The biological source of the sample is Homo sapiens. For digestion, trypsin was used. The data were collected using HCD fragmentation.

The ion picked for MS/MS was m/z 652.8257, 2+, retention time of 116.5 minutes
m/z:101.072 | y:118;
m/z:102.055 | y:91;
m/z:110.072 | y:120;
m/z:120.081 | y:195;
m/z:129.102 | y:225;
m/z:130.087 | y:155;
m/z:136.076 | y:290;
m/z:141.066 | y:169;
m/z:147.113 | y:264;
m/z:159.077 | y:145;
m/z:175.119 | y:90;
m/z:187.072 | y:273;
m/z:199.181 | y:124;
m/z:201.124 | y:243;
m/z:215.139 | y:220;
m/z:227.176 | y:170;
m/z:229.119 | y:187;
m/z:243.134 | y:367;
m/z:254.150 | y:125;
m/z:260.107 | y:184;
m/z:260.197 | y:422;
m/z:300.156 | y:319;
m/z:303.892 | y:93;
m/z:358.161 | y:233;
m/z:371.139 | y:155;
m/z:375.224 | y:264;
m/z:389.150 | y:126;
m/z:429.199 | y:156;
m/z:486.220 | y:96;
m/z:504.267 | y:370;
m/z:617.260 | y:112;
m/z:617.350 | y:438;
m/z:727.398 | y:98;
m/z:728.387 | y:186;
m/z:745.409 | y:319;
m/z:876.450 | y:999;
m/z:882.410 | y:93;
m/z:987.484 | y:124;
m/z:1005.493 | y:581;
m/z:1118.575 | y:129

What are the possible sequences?
- ADLEMQIEN(deam)LK (prob. 0.99)

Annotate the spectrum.
* 101.072 = immonium Q
* 102.055 = immonium E
* 129.102 = y1-H2O
* 130.087 = y1-NH3
* 147.113 = y1
* 159.077 = a2
* 187.072 = b2
* 201.124 = int(DL-CO)
* 215.139 = int(LE-CO)
* 229.119 = int(DL)
* 243.134 = int(LE)
* 260.107 = int(MQ)
* 260.197 = y2
* 300.156 = b3
* 358.161 = int(DLE)
* 371.139 = int(EMQ-H2O)
* 375.224 = y3
* 389.150 = int(EMQ)
* 429.199 = b4
* 486.220 = int(QIEN(deam))
* 504.267 = y4
* 617.350 = y5
* 727.398 = y6-H2O
* 728.387 = y6-NH3
* 745.409 = y6
* 876.450 = y7
* 987.484 = y8-H2O
* 1005.493 = y8
* 1118.575 = y9

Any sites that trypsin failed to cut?
The peptide contains none.

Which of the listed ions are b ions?
b2, b3 and b4.